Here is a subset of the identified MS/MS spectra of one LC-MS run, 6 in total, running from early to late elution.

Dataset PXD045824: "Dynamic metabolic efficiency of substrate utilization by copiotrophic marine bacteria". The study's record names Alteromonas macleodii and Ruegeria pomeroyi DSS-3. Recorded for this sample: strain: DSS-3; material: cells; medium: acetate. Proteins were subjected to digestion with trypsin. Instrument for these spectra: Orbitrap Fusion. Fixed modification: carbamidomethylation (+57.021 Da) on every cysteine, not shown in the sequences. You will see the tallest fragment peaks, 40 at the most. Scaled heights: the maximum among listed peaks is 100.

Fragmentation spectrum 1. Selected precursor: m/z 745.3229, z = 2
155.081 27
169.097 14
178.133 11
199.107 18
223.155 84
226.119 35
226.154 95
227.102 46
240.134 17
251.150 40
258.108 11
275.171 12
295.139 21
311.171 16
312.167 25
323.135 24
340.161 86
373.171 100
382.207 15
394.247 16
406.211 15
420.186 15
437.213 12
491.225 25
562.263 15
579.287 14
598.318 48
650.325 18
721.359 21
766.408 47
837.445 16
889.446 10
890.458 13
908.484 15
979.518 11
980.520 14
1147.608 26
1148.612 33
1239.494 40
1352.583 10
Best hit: HISDDQMQEMGAK
How sure: highly likely, 90%
Could also be: none in contention
Molecular formula: C59H96N18O23S2; Monoisotopic mass: 1488.6337 Da; Taxon: Ruegeria pomeroyi; Neutral mass: 1488.631 Da; Residues the ladder does not order: S3-E9, G11-K13
Annotated peaks:
155.081 27 ?
169.097 14 ?
178.133 11 ?
199.107 18 ?
223.155 84 a2
226.119 35 ?
226.154 95 ?
227.102 46 ?
240.134 17 ?
251.150 40 b2
258.108 11 ?
275.171 12 y3
295.139 21 ?
311.171 16 ?
312.167 25 ?
323.135 24 ?
340.161 86 ?
373.171 100 ?
382.207 15 ?
394.247 16 ?
406.211 15 y4
420.186 15 ?
437.213 12 ?
491.225 25 ?
562.263 15 ?
579.287 14 ?
598.318 48 ?
650.325 18 ?
721.359 21 ?
766.408 47 ?
837.445 16 ?
889.446 10 ?
890.458 13 ?
908.484 15 ?
979.518 11 ?
980.520 14 ?
1147.608 26 ?
1148.612 33 ?
1239.494 40 y11
1352.583 10 y12

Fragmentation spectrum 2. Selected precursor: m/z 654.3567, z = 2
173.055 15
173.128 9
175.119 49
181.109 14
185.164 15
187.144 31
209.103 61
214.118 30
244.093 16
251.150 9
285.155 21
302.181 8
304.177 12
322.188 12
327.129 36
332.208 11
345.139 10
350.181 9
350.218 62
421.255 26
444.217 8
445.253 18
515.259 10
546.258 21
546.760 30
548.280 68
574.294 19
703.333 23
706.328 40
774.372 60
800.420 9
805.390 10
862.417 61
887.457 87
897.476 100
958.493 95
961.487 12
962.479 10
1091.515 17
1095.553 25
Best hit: VIHALAEEAAQR
How sure: almost certain, 99%
Could also be: none in contention
Molecular formula: C56H94N18O18; Monoisotopic mass: 1306.6993 Da; Taxon: Ruegeria pomeroyi; Neutral mass: 1306.699 Da; Residues the ladder does not order: V1-I2, A9-Q11
Annotated peaks:
173.055 15 ?
173.128 9 ?
175.119 49 y1
181.109 14 internal-HA-CO
185.164 15 a2
187.144 31 ?
209.103 61 internal-HA
214.118 30 ?
244.093 16 ?
251.150 9 internal-IH
285.155 21 ?
302.181 8 ?
304.177 12 ?
322.188 12 internal-IHA
327.129 36 ?
332.208 11 b3-H2O
345.139 10 ?
350.181 9 ?
350.218 62 b3
421.255 26 b4
444.217 8 ?
445.253 18 y4
515.259 10 ?
546.258 21 ?
546.760 30 ?
548.280 68 y10^2
574.294 19 y5
703.333 23 y6
706.328 40 ?
774.372 60 y7
800.420 9 ?
805.390 10 ?
862.417 61 ?
887.457 87 y8
897.476 100 ?
958.493 95 y9
961.487 12 ?
962.479 10 ?
1091.515 17 ?
1095.553 25 y10
Probably co-isolated: DGATVGVGAGQMSR, 2+, precursor 653.31. Ions: b2 at 173.055, b3 at 244.093, b4 at 345.139, y7 at 706.328, y9 at 862.417, y10 at 961.487

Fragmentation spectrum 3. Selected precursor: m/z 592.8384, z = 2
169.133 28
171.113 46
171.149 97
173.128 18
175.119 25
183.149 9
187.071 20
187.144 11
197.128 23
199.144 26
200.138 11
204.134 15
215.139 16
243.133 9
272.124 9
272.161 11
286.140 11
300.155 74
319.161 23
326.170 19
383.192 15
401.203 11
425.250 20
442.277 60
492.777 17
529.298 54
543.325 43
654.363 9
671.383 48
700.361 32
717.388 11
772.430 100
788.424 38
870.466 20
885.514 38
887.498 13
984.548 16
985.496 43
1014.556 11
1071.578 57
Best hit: IGELTQTPGLR
How sure: highly likely, 90%
Could also be: none in contention
Molecular formula: C51H89N15O17; Monoisotopic mass: 1183.6561 Da; Taxon: Ruegeria pomeroyi; Neutral mass: 1183.662 Da; Residues the ladder does not order: P8-L10
Annotated peaks:
169.133 28 ?
171.113 46 b2
171.149 97 ?
173.128 18 ?
175.119 25 y1
183.149 9 ?
187.071 20 internal-GE
187.144 11 internal-LT-CO
197.128 23 internal-LT-H2O
199.144 26 ?
200.138 11 ?
204.134 15 ?
215.139 16 internal-LT
243.133 9 internal-EL
272.124 9 ?
272.161 11 a3
286.140 11 ?
300.155 74 b3
319.161 23 ?
326.170 19 ?
383.192 15 ?
401.203 11 internal-GELT
425.250 20 y4-NH3
442.277 60 y4
492.777 17 ?
529.298 54 ?
543.325 43 y5
654.363 9 y6-NH3
671.383 48 y6
700.361 32 ?
717.388 11 ?
772.430 100 y7
788.424 38 ?
870.466 20 ?
885.514 38 y8
887.498 13 ?
984.548 16 ?
985.496 43 ?
1014.556 11 y9
1071.578 57 y10
Probably co-isolated: VVDGLGNPIDGK, 2+, precursor 592.32. Ions: b2 at 199.144, y2 at 204.134, y3 at 319.161, y5 at 529.298, y7 at 700.361, y9 at 870.466, y10 at 985.496

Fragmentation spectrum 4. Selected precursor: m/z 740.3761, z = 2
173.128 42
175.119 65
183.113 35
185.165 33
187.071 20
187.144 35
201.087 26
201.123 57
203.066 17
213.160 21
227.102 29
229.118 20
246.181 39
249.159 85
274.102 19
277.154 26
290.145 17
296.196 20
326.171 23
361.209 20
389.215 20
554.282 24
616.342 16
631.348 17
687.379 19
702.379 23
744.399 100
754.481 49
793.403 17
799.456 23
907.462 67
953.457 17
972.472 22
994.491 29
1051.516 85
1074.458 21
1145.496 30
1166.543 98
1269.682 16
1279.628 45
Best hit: VTLDGSYGAQVVDR
How sure: almost certain, 99%
Could also be: none in contention
Molecular formula: C63H102N18O23; Monoisotopic mass: 1478.7365 Da; Taxon: Ruegeria pomeroyi; Neutral mass: 1478.738 Da; Residues the ladder does not order: V1-T2, Q10-V11
Annotated peaks:
173.128 42 a2
175.119 65 y1
183.113 35 b2-H2O
185.165 33 ?
187.071 20 ?
187.144 35 ?
201.087 26 ?
201.123 57 b2
203.066 17 ?
213.160 21 ?
227.102 29 ?
229.118 20 internal-LD
246.181 39 ?
249.159 85 ?
274.102 19 ?
277.154 26 ?
290.145 17 y2
296.196 20 b3-H2O
326.171 23 ?
361.209 20 ?
389.215 20 y3
554.282 24 ?
616.342 16 y5
631.348 17 ?
687.379 19 y6
702.379 23 ?
744.399 100 y7
754.481 49 ?
793.403 17 ?
799.456 23 ?
907.462 67 y8
953.457 17 ?
972.472 22 ?
994.491 29 y9
1051.516 85 y10
1074.458 21 ?
1145.496 30 ?
1166.543 98 y11
1269.682 16 ?
1279.628 45 y12

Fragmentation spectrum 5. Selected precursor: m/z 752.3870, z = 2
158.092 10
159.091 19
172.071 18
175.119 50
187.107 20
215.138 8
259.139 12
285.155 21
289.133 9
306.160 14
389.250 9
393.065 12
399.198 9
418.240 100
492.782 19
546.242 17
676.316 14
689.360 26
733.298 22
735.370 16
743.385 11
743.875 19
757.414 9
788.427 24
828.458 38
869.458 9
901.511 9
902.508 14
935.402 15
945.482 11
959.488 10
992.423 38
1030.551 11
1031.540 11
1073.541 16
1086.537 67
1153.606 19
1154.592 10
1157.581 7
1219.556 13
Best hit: WFGERPVVDAATR
How sure: highly likely, 90%
Could also be: none in contention
Molecular formula: C68H102N20O19; Monoisotopic mass: 1502.7630 Da; Taxon: Ruegeria pomeroyi; Neutral mass: 1502.759 Da; Residues the ladder does not order: W1-E4, P6-D9, A11-T12
Annotated peaks:
158.092 10 y1-NH3
159.091 19 Imm-W
172.071 18 ?
175.119 50 y1
187.107 20 ?
215.138 8 ?
259.139 12 y2-NH3
285.155 21 ?
289.133 9 ?
306.160 14 a2
389.250 9 ?
393.065 12 ?
399.198 9 ?
418.240 100 y4
492.782 19 y9^2
546.242 17 ?
676.316 14 b5
689.360 26 ?
733.298 22 ?
735.370 16 ?
743.385 11 p-H2O^2
743.875 19 p-NH3^2
757.414 9 ?
788.427 24 ?
828.458 38 y8
869.458 9 ?
901.511 9 ?
902.508 14 ?
935.402 15 ?
945.482 11 ?
959.488 10 ?
992.423 38 ?
1030.551 11 ?
1031.540 11 ?
1073.541 16 ?
1086.537 67 b9
1153.606 19 y11-NH3
1154.592 10 ?
1157.581 7 b10
1219.556 13 ?
Probably co-isolated: LGNGEEIVGQDLTR, 2+, precursor 750.88. Ions: b3 at 285.155, y3 at 389.250, y6 at 689.360, y7 at 788.427, y8 at 901.511, y9 at 1030.551

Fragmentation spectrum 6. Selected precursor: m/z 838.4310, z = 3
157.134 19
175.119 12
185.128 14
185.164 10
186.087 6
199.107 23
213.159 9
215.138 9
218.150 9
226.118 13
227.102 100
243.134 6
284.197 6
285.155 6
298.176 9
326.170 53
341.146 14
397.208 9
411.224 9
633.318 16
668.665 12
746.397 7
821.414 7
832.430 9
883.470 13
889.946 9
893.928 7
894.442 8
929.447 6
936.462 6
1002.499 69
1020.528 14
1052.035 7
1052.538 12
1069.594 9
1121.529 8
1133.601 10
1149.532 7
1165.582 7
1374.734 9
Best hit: ALPEVPQDSAMGALIHHITGGAEAK
How sure: almost certain, 99%
Could also be: none in contention
Molecular formula: C109H177N31O35S; Monoisotopic mass: 2512.2744 Da; Taxon: Ruegeria pomeroyi; Neutral mass: 2512.271 Da; Residues the ladder does not order: A1-L2, P3-E4, P6-Q7, S9-M11, G12-L14, T19-E23, A24-K25
Annotated peaks:
157.134 19 a2
175.119 12 ?
185.128 14 b2
185.164 10 ?
186.087 6 internal-GGA
199.107 23 ?
213.159 9 ?
215.138 9 ?
218.150 9 y2
226.118 13 ?
227.102 100 ?
243.134 6 ?
284.197 6 ?
285.155 6 ?
298.176 9 ?
326.170 53 internal-PEV
341.146 14 internal-PQD
397.208 9 ?
411.224 9 b4
633.318 16 y7
668.665 12 ?
746.397 7 y8
821.414 7 ?
832.430 9 y17^2
883.470 13 y9
889.946 9 y18^2
893.928 7 ?
894.442 8 ?
929.447 6 ?
936.462 6 ?
1002.499 69 y20^2
1020.528 14 y10
1052.035 7 y21^2
1052.538 12 y21^2+i
1069.594 9 ?
1121.529 8 b11-H2O
1133.601 10 y11
1149.532 7 ?
1165.582 7 ?
1374.734 9 y14